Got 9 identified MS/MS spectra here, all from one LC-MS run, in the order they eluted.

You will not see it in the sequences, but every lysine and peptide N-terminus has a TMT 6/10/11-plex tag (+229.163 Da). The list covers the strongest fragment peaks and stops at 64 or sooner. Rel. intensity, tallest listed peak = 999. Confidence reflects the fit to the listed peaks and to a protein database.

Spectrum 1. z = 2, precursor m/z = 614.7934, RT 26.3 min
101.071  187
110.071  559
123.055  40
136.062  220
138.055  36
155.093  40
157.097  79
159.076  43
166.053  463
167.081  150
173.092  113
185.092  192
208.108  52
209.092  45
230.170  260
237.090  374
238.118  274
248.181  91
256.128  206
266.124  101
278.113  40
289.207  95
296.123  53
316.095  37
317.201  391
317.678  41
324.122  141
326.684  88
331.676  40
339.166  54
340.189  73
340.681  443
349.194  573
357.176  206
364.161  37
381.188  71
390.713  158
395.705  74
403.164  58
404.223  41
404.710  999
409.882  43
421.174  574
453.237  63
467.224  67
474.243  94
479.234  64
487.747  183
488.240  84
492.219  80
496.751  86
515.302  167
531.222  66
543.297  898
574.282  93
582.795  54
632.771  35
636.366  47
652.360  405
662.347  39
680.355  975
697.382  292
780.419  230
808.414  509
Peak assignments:
166.053: y1 +M(ox)
237.090: y2 +A
324.122: y3 +S
421.174: y4 +P
317.201: b1 +S
543.297: b3 +PE
680.355: b4 +H
340.681: b4^2
808.414: b5 +Q
404.710: b5^2
453.237: b6^2 +P
496.751: b7^2 +S
173.092: y2-CH4SO
357.176: y4-CH4SO
403.164: y4-H2O
531.222: y5-H2O
662.347: b4-H2O
331.676: b4-H2O^2
395.705: b5-H2O^2
487.747: b7-H2O^2
488.240: b7-NH3^2
289.207: a1
515.302: a3
652.360: a4
780.419: a5
582.795: precursor-CH4SO^2
157.097: internal PS-CO
159.076: internal SA
167.081: internal PS-H2O
185.092: internal PS
238.118: internal PSA-H2O
256.128: internal PSA
266.124: internal HQ
364.161: internal PEH
492.219: internal PEHQ
101.071: imm Q
110.071: imm H
230.170: cleaved tag
Peptide: SPEHQPSAM(ox)
Confidence: 0.99

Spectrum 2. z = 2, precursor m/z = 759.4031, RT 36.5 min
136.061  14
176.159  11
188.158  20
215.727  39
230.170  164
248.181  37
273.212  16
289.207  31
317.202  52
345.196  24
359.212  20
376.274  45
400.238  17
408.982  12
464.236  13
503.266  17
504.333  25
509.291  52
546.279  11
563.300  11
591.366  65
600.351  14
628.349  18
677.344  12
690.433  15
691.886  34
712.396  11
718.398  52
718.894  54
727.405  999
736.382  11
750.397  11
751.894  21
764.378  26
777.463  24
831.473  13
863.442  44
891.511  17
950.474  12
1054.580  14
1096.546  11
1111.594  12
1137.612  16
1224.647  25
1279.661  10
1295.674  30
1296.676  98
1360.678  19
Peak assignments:
376.274: y1 +K
504.333: y2 +Q
591.366: y3 +S
690.433: y4 +V
777.463: y5 +S
891.511: y6 +N
1054.580: y7 +Y
317.202: b1 +S
464.236: b2 +M(ox)
1137.612: y8-CH4SO
400.238: b2-CH4SO
563.300: b3-CH4SO
677.344: b4-CH4SO
764.378: b5-CH4SO
863.442: b6-CH4SO
950.474: b7-CH4SO
289.207: a1
727.405: precursor-CH4SO^2
750.397: precursor-H2O^2
230.170: cleaved tag
Peptide: SM(ox)YNSVSQK
Confidence: 0.90

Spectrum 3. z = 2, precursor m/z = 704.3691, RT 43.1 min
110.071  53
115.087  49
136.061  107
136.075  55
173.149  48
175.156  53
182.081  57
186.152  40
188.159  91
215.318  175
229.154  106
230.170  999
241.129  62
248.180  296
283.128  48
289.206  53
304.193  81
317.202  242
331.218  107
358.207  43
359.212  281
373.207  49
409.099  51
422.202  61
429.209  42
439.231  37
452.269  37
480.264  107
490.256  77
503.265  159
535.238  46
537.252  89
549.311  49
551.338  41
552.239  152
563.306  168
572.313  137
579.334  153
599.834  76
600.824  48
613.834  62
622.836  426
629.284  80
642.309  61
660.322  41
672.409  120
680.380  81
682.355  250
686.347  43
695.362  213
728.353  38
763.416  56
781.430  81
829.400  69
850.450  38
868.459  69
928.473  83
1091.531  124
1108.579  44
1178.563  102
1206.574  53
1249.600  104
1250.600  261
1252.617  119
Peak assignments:
182.081: y1 +Y
283.128: y2 +T
439.231: y3 +R
728.353: y6 +TST
829.400: y7 +T
928.473: y8 +V
1091.531: y9 +Y
317.202: b1 +S
480.264: b2 +Y
579.334: b3 +V
680.380: b4 +T
781.430: b5 +T
868.459: b6 +S
563.306: b8^2 +TR
613.834: b9^2 +T
422.202: y3-NH3
763.416: b5-H2O
850.450: b6-H2O
1108.579: b8-NH3
289.206: a1
452.269: a2
551.338: a3
695.362: precursor-H2O^2
136.075: imm Y
230.170: cleaved tag
Peptide: SYVTTSTRTY
Confidence: 0.99

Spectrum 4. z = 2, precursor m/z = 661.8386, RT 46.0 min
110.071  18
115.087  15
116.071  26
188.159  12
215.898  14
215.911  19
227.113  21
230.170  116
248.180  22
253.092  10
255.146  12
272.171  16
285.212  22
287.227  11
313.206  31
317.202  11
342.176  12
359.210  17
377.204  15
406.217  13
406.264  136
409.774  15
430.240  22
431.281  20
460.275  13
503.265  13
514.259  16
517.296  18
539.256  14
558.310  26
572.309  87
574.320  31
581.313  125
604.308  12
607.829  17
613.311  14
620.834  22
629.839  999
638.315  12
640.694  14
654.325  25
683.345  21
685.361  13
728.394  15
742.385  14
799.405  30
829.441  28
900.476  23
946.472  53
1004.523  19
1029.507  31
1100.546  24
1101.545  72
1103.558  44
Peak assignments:
116.071: y1 +P
272.171: y2 +R
430.240: y4 +AS
685.361: y7 +PGT
742.385: y8 +G
799.405: y9 +G
946.472: y10 +F
377.204: b1 +M(ox)
638.315: b4 +FGG
604.308: b10^2
255.146: y2-NH3
342.176: y3-NH3
514.259: y5-NH3
460.275: b2-CH4SO
517.296: b3-CH4SO
574.320: b4-CH4SO
728.394: b6-CH4SO
829.441: b7-CH4SO
900.476: b8-CH4SO
629.839: precursor-CH4SO^2
230.170: cleaved tag
Peptide: M(ox)FGGPGTASRP
Confidence: 0.90

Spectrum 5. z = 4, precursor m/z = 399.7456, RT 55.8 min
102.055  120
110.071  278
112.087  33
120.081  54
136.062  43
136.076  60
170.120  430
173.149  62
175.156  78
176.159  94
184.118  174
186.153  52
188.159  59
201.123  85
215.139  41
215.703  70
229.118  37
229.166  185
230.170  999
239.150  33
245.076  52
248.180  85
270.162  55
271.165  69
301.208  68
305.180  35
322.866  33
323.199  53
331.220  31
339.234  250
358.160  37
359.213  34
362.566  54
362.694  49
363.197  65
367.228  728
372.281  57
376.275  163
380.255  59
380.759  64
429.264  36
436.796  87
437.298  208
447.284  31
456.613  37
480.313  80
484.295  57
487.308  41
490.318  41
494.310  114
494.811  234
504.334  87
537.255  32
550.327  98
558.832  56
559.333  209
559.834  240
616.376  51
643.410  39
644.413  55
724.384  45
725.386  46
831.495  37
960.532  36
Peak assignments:
376.275: y1 +K
504.334: y2 +Q
380.255: y4^2 +VR
436.796: y5^2 +I
494.310: y6^2 +D
558.832: y7^2 +E
367.228: b1 +H
184.118: b1^2
480.313: b2 +L
305.180: b3^2 +E
724.384: b4 +D
362.694: b4^2
487.308: y2-NH3
643.410: y3-NH3
339.234: a1
358.160: internal LED
102.055: imm E
110.071: imm H
112.087: imm R-NH3
230.170: cleaved tag
Peptide: HLEDIVRQK
Confidence: 0.99

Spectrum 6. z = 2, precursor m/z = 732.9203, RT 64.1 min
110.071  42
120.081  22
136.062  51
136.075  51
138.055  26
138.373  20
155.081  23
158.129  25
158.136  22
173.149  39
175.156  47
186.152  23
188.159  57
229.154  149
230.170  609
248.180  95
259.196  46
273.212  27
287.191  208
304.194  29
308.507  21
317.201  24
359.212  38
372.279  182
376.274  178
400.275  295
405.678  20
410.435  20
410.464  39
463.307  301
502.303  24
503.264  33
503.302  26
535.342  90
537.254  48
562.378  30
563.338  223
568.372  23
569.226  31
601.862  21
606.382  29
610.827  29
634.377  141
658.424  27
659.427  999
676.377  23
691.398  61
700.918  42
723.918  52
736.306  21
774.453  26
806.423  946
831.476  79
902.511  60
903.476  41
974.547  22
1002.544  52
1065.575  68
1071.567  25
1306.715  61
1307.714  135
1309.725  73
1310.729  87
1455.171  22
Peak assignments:
376.274: y1 +K
463.307: y2 +S
562.378: y3 +V
659.427: y4 +P
774.453: y5 +D
831.476: y6 +G
902.511: y7 +A
1065.575: y8 +Y
287.191: b1 +G
400.275: b2 +L
563.338: b3 +Y
634.377: b4 +A
691.398: b5 +G
806.423: b6 +D
903.476: b7 +P
1002.544: b8 +V
1071.567: b9-H2O
259.196: a1
372.279: a2
535.342: a3
606.382: a4
974.547: a8
723.918: precursor-H2O^2
136.075: imm Y
230.170: cleaved tag
Peptide: GLYAGDPVSK
Confidence: 0.90

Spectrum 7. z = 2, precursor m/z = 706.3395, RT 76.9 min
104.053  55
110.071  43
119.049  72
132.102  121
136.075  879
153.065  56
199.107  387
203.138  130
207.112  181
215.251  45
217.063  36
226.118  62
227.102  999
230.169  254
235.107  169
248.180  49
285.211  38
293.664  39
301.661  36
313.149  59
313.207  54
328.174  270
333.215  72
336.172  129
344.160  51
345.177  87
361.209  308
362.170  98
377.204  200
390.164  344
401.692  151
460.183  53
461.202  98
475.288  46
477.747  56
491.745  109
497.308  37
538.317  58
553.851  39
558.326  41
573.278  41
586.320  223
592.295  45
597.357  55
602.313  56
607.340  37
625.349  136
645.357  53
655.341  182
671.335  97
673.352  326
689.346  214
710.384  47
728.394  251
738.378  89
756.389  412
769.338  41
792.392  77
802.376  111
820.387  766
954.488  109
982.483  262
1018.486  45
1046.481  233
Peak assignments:
132.102: y1 +L
203.138: y2 +A
592.295: y5 +PEY
377.204: b1 +M(ox)
602.313: b3 +PQ
689.346: b4 +S
820.387: b5 +M
1046.481: b7 +PE
538.317: b3-CH4SO
625.349: b4-CH4SO
671.335: b4-H2O
756.389: b5-CH4SO
802.376: b5-H2O
982.483: b7-CH4SO
792.392: a5
1018.486: a7
313.149: internal PQS
390.164: internal PEY
461.202: internal PEYA
104.053: imm M
136.075: imm Y
230.169: cleaved tag
Peptide: M(ox)PQSMPEYAL
Confidence: 0.90
Not ruled out: MPQSM(ox)PEYAL 0.10
The site of the modification is ambiguous.

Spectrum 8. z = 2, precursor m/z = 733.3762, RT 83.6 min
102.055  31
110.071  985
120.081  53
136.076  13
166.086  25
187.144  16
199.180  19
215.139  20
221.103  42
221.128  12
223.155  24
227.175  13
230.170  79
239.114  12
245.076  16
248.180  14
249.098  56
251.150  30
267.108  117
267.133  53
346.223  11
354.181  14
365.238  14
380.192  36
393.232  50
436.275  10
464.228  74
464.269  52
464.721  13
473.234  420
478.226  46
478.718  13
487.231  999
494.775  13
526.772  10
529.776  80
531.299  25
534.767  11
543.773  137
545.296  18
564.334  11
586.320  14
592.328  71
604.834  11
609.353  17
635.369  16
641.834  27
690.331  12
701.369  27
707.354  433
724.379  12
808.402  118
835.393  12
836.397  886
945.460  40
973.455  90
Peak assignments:
166.086: y1 +F
267.133: y2 +T
393.232: b1 +Y
464.269: b2 +A
592.328: b3 +Q
707.354: b4 +D
836.397: b5 +E
973.455: b6 +H
487.231: b6^2
543.773: b7^2 +L
690.331: b4-NH3
478.226: b6-H2O^2
478.718: b6-NH3^2
534.767: b7-H2O^2
641.834: b9-H2O^2
365.238: a1
436.275: a2
564.334: a3
808.402: a5
945.460: a6
724.379: precursor-H2O^2
187.144: internal IT-CO
199.180: internal LI-CO
215.139: internal IT
223.155: internal HL-CO
227.175: internal LI
239.114: internal EH-CO
245.076: internal DE
249.098: internal EH-H2O
251.150: internal HL
267.108: internal EH
380.192: internal EHL
102.055: imm E
110.071: imm H
120.081: imm F
136.076: imm Y
230.170: cleaved tag
Peptide: YAQDEHLITF
Confidence: 0.99

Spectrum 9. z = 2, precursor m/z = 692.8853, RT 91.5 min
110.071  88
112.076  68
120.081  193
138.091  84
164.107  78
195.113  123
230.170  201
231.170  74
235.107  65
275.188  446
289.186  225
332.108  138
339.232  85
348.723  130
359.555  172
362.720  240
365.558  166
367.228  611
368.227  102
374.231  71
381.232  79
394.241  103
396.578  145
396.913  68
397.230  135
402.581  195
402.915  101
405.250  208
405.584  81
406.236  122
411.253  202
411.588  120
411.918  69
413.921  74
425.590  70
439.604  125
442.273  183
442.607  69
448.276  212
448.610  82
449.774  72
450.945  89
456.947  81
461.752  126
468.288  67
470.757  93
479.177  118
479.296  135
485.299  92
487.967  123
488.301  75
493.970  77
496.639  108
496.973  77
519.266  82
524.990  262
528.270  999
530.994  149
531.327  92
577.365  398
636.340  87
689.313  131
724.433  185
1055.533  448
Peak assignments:
231.170: y2 +VL
367.228: b1 +H
577.365: b3 +PL
724.433: b4 +F
406.236: b5^2 +S
470.757: b6^2 +E
1055.533: b7 +D
528.270: b7^2
397.230: b5-H2O^2
461.752: b6-H2O^2
519.266: b7-H2O^2
339.232: a1
332.108: internal SED
479.177: internal FSED
689.313: internal PLFSED
110.071: imm H
120.081: imm F
230.170: cleaved tag
Peptide: HPLFSEDVVL
Confidence: 0.99

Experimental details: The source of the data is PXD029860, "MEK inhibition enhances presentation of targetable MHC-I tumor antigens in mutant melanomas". This sample is of Homo sapiens origin. MHC-I peptide immunoprecipitation from melanoma cell lines treated with MEK inhibitors (binimetinib or trametinib), multiplexed quantitative LC-MS/MS on Orbitrap Q Exactive HF-X or Orbitrap Exploris 480. The sample: strain: IPC-298; material: melanoma cells. Digestion protease: trypsin. The mass spectrometer used was Orbitrap Exploris 480, with HCD as the fragmentation method.